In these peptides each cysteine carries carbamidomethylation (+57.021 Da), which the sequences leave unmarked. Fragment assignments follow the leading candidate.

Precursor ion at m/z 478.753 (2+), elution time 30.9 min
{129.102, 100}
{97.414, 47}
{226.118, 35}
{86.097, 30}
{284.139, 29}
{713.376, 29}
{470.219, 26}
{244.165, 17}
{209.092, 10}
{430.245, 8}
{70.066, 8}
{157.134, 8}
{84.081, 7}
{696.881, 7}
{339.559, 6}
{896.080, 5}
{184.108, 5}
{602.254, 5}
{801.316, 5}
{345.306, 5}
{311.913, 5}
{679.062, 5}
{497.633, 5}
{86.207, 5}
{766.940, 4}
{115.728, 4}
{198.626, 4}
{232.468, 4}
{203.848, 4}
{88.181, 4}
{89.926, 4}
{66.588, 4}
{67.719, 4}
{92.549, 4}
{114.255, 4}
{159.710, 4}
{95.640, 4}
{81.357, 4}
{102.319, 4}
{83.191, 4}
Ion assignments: 129.102 = y_1-H2O, 226.118 = b_2-H2O, 713.376 = y_5, 470.219 = PWW internal, 244.165 = y_2, 430.245 = y_3, 70.066 = immonium P, 84.081 = immonium K-NH3
Match: DKPWWPK [0.95]
Modifications: none
Formula: C48H65N11O10
Cleavages seen: 3 of 6

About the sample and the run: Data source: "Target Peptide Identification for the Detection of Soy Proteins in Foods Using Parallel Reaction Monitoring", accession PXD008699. Source species: Glycine max. Conditions of this sample: material: seed (soy ingredient); extract: Tris-HCl urea DTT PVPP buffer, tryptic digest. enzyme=trypsin. These are HCD spectra acquired on Q Exactive.